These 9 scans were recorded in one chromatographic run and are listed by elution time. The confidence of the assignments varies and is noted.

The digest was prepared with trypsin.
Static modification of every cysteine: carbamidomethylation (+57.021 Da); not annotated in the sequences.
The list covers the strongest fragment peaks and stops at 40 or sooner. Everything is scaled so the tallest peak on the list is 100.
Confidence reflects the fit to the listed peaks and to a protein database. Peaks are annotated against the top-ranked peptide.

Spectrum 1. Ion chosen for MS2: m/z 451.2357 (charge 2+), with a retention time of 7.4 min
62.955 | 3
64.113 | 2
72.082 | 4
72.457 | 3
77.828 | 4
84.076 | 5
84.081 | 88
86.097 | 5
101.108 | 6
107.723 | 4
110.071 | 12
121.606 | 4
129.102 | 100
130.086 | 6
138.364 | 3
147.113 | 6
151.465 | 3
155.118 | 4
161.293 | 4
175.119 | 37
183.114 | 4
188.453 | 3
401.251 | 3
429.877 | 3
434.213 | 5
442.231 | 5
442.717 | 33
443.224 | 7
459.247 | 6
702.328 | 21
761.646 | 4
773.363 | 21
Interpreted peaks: [(175.119, "y1"), (459.247, "y3"), (702.328, "y5"), (773.363, "y6"), (443.224, "b4"), (183.114, "b2-NH3"), (101.108, "a1"), (442.231, "parent-H2O 2+"), (442.717, "parent-NH3 2+"), (84.081, "imm. K-NH3"), (110.071, "imm. H")]
Call: KANEFHR
Confidence: 65%
Neutral mass: 900.457 Da

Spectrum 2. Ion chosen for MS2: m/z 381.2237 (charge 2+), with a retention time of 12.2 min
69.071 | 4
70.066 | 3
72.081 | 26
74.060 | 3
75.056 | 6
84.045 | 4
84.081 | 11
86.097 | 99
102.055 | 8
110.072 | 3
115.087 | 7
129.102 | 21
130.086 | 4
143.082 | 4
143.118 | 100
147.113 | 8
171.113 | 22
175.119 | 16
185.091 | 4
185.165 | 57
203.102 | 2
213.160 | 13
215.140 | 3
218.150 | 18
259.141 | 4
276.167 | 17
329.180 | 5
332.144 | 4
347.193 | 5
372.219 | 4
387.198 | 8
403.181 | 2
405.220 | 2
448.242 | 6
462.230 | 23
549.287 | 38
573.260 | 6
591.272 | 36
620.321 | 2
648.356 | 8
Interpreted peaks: [(147.113, "y1"), (218.150, "y2"), (347.193, "y3"), (448.242, "y4"), (549.287, "y5"), (648.356, "y6"), (213.160, "b2"), (129.102, "y1-H2O"), (130.086, "y1-NH3"), (329.180, "y3-H2O"), (185.165, "a2"), (372.219, "parent-H2O 2+"), (185.091, "int TT-H2O"), (203.102, "int TT"), (332.144, "int TTE"), (403.181, "int TTEA"), (72.081, "imm. V"), (74.060, "imm. T"), (84.045, "imm. E-H2O"), (84.081, "imm. K-NH3"), (86.097, "imm. L/I"), (102.055, "imm. E")]
Call: IVTTEAK
Confidence: 95%
Modified residues: none
Matched intensity: 57%
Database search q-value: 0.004
Neutral mass: 760.433 Da

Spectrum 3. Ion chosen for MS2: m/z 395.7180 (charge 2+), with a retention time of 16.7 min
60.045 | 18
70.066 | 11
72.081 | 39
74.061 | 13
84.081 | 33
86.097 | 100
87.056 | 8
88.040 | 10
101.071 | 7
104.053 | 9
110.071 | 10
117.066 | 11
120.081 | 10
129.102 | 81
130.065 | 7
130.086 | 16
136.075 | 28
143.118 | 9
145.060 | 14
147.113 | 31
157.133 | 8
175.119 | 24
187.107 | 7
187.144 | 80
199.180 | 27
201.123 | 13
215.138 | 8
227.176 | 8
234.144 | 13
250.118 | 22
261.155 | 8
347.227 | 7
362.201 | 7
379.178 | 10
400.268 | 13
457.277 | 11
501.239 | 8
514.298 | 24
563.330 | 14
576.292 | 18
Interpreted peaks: [(147.113, "y1"), (234.144, "y2"), (347.227, "y3"), (145.060, "b2"), (129.102, "y1-H2O"), (130.086, "y1-NH3"), (60.045, "a1"), (117.066, "a2"), (84.081, "imm. K-NH3"), (86.097, "imm. L/I")]
Call: SGGEIISK
Confidence: 70%
Not ruled out: TIDVTNK, 10%
More than one sequence is compatible with the scan.
Neutral mass: 789.421 Da

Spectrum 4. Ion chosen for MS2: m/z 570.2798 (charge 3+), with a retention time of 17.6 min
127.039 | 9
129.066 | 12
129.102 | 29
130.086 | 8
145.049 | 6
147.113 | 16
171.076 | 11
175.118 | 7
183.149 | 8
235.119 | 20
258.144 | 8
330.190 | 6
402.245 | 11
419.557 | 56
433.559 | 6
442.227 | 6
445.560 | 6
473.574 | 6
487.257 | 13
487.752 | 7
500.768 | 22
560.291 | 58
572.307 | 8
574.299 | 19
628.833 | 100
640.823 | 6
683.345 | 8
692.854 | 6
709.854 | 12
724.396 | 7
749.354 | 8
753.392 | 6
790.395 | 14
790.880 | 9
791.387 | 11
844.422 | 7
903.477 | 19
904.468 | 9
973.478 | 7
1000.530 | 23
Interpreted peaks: -
Call: none found
Neutral mass: 1707.818 Da

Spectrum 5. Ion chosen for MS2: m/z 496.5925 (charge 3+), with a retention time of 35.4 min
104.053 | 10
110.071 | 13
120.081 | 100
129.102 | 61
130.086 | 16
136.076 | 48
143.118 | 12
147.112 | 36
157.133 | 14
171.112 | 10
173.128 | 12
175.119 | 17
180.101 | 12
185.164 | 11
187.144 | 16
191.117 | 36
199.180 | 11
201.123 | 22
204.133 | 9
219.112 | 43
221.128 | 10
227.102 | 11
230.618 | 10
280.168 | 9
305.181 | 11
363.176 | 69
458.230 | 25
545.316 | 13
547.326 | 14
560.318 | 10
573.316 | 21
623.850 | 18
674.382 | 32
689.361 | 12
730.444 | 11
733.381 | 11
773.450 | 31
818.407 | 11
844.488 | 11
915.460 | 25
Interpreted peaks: -
Call: no reliable match
Neutral mass: 1486.756 Da

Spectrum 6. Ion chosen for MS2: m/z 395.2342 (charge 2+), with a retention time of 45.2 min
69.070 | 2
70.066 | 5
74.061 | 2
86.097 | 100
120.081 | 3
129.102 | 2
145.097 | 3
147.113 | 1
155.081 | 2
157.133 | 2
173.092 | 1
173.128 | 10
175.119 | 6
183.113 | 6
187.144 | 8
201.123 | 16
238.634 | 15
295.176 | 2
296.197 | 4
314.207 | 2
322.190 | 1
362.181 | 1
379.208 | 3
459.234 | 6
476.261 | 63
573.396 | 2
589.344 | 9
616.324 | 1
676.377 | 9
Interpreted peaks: [(175.119, "y1"), (322.190, "y2"), (379.208, "y3"), (476.261, "y4"), (238.634, "y4 2+"), (589.344, "y5"), (295.176, "y5 2+"), (676.377, "y6"), (201.123, "b2"), (314.207, "b3"), (362.181, "y3-NH3"), (459.234, "y4-NH3"), (183.113, "b2-H2O"), (296.197, "b3-H2O"), (173.128, "a2"), (155.081, "int PG"), (70.066, "imm. P"), (86.097, "imm. L/I"), (120.081, "imm. F")]
Call: ISIPGFR
Confidence: 95%
Modified residues: none
Matched intensity: 91%
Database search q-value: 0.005
Neutral mass: 788.454 Da

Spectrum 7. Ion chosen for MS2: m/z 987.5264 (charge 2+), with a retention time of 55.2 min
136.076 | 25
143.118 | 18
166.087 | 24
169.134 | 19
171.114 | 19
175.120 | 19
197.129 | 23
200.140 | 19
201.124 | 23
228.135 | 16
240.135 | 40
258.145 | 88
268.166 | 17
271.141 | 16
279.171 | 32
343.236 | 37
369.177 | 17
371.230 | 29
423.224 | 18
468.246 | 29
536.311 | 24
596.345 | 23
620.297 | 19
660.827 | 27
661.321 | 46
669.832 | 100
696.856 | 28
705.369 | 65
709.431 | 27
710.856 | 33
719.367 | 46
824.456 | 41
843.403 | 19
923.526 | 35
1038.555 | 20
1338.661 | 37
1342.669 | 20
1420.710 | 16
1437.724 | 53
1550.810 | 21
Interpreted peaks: -
Call: none found
Neutral mass: 1973.038 Da

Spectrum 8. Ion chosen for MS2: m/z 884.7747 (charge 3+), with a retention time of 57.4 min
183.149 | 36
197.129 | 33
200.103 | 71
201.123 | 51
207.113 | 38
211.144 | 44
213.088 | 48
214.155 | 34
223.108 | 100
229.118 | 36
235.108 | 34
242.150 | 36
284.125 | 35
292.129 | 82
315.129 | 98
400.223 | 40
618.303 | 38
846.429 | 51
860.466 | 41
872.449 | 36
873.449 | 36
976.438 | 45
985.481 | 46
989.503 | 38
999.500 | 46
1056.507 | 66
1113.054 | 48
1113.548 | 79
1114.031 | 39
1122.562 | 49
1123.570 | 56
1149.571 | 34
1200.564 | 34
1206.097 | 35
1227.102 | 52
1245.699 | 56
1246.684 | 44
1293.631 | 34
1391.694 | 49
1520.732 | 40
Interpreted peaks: [(1391.694, "y13"), (1520.732, "y14"), (1056.507, "y19 2+"), (1113.054, "y20 2+"), (1227.102, "y22 2+"), (200.103, "b2"), (315.129, "b3"), (201.123, "y2-NH3"), (1113.548, "y20 2+ 13C")]
Call: AQDIIDTFDIEGGGTIEKVWDMAK
Confidence: 40%
Not ruled out: AQDILDTFDIEGGGTIEKVWDMAK, 40%
The I/L forms fit the peaks equally well.
Neutral mass: 2651.302 Da

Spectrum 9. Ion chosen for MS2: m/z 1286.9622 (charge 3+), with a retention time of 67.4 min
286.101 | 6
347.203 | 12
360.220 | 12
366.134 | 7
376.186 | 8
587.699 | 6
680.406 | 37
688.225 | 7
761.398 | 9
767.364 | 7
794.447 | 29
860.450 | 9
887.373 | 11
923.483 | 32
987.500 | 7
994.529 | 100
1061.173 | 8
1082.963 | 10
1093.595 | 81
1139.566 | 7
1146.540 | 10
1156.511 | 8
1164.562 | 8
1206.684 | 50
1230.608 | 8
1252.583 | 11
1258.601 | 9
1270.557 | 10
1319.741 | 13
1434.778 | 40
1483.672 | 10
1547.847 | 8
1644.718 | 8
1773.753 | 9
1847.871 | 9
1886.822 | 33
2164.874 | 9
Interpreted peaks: [(680.406, "y6"), (794.447, "y7"), (923.483, "y8"), (994.529, "y9"), (1093.595, "y10"), (1206.684, "y11"), (1434.778, "y13"), (1644.718, "b14"), (1773.753, "b15"), (887.373, "b15 2+"), (1886.822, "b16"), (1082.963, "b18 2+"), (1156.511, "b19 2+"), (1270.557, "b21 2+"), (286.101, "b3-H2O"), (1847.871, "b32-H2O 2+"), (376.186, "int DFL")]
Call: STDTFNYATYHTLEEIYDFLDLLVAENPHLVSK
Confidence: 90%
Modified residues: none
Matched intensity: 73%
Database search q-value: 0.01
Organism: Homo sapiens
Neutral mass: 3857.865 Da